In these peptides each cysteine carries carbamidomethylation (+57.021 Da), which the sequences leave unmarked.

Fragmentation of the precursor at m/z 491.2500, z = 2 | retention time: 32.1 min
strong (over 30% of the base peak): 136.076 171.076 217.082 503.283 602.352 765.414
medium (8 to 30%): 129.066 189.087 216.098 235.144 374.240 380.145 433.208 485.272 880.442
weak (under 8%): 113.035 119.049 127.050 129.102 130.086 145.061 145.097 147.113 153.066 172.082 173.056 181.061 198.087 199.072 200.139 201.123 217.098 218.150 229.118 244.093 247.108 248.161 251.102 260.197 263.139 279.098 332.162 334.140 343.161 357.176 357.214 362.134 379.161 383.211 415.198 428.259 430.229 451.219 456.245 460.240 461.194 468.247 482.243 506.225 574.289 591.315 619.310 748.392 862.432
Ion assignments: 147.113: y1+ +K; 260.197: y2+ +L; 374.240: y3+ +N; 503.283: y4+ +E; 602.352: y5+ +V; 765.414: y6+ +Y; 383.211: y6++; 880.442: y7+ +N[Deamidated]; 217.082: b2+ +TN[Deamidated]; 380.145: b3+ +Y; 129.102: y1-H2O+; 130.086: y1-NH3+; 357.214: y3-NH3+; 485.272: y4-H2O+; 748.392: y6-NH3+; 862.432: y7-H2O+; 199.072: b2-H2O+; 362.134: b3-H2O+; 189.087: a2+; 482.243: precursor-H2O++; 201.123: VE-CO internal; 216.098: EN-CO internal; 229.118: VE internal; 235.144: YV-CO internal; 244.093: EN internal; 251.102: N[Deamidated]Y-CO internal; 263.139: YV internal; 279.098: N[Deamidated]Y internal; 343.161: VEN internal; 357.176: ENL internal; 456.245: VENL internal; 506.225: YVEN internal; 136.076: imm Y
Peptide candidates:
#1 TN[Deamidated]YVENLK	99%
Calculated mass: 980.4815 Da | Explained intensity: 76% | Source protein: Outer dynein arm-docking complex subunit 4 (ODAD4, Q96NG3) | Species: Homo sapiens | Precursor neutral mass: 980.485 Da | Residues whose order the peaks leave open: none

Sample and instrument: Species: Homo sapiens. Digestion: trypsin. The fragments were produced by HCD.